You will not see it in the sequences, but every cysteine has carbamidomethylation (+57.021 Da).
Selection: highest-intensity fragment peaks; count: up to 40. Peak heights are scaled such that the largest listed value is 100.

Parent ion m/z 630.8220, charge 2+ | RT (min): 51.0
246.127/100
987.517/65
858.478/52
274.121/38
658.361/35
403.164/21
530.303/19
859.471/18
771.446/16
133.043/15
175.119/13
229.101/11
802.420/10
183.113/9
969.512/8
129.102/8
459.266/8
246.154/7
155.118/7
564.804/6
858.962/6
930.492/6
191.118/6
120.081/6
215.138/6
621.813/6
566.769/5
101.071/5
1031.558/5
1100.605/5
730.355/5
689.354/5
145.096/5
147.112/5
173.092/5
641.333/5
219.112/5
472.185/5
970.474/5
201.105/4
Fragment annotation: 101.071 imm. Q | 133.043 a1 | 175.119 y1 | 246.127 a2 | 246.154 y2 | 274.121 b2 | 403.164 b3 | 459.266 y4 | 472.185 b4-H2O | 530.303 y5 | 621.813 prec-H2O++ | 641.333 y6-NH3 | 658.361 y6 | 771.446 y7 | 858.478 y8 | 969.512 y9-H2O | 987.517 y9 | 1100.605 y10
Potential peptides:
1. CLESLQANVAR (firm)
Mods: only the fixed ones
Molecular formula: C51H89N17O18S
Calculated mass: 1259.6292 Da
Precursor mass error: +0.2 ppm
Matched intensity: 74%
Backbone bonds with an ion: 9 of 10
Protein: 60S ribosomal protein L13 (MARPO_0055s0071, A0A2R6WVD2)
Protein's organism: Marchantia polymorpha
Precursor neutral mass: 1259.629 Da
Residues whose order the peaks leave open: N8-V9

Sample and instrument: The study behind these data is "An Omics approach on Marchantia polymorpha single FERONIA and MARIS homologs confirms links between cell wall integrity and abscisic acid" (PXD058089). The sample was prepared from Marchantia polymorpha. Recorded for this sample: run type: fraction series; material: thallus with rhizoids; pooled conditions: Tak-1, Tak-2, Mpfer-1, Mpmri-1; extract: strong cation exchange fractionation; fraction: SCX fraction 7. Proteins were proteolysed with trypsin. Instrument: Q Exactive Plus (fragmentation by HCD).